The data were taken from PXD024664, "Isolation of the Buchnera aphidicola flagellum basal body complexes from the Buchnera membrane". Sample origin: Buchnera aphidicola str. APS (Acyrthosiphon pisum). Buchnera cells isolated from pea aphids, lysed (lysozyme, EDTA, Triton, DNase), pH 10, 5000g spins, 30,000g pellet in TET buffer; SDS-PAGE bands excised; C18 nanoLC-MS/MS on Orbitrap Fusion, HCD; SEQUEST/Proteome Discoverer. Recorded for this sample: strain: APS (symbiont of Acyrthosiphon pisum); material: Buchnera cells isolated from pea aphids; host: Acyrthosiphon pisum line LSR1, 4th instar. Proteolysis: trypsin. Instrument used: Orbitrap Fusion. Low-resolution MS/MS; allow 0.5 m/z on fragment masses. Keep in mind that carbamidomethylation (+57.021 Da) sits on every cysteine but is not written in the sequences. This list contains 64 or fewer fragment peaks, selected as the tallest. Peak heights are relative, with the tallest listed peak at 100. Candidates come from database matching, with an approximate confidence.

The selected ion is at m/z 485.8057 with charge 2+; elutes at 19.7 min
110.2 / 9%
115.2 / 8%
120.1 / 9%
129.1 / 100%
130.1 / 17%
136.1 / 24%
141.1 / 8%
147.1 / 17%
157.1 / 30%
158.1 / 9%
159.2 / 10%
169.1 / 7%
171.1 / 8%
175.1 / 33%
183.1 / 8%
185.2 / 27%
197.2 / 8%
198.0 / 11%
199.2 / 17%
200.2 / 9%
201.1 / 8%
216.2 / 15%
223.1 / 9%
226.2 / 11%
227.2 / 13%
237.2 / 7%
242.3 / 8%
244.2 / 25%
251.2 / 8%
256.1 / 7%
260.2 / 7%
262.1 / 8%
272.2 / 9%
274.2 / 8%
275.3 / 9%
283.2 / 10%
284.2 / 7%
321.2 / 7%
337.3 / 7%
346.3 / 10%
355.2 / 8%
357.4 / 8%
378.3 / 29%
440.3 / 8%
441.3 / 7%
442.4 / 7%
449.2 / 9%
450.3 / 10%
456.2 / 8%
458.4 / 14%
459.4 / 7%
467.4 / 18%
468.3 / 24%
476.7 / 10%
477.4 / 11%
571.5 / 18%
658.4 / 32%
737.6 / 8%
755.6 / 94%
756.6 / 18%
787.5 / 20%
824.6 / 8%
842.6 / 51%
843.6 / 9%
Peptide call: KSPSLGIIR - 99%
PTMs: none
Chemical formula: C43H79N13O12
Theoretical neutral mass: 969.5971 Da
Matched intensity: 37%
Cleavages seen: 6 of 8
Order taken from the database: G6-I8
Fragment assignments: 175.1: y1, 458.4: y4, 571.5: y5, 658.4: y6, 755.6: y7, 378.3: y7^2, 842.6: y8, 216.2: b2, 157.1: y1-H2O, 824.6: y8-H2O, 199.2: b2-NH3, 756.6: y7 M+1, 843.6: y8 M+1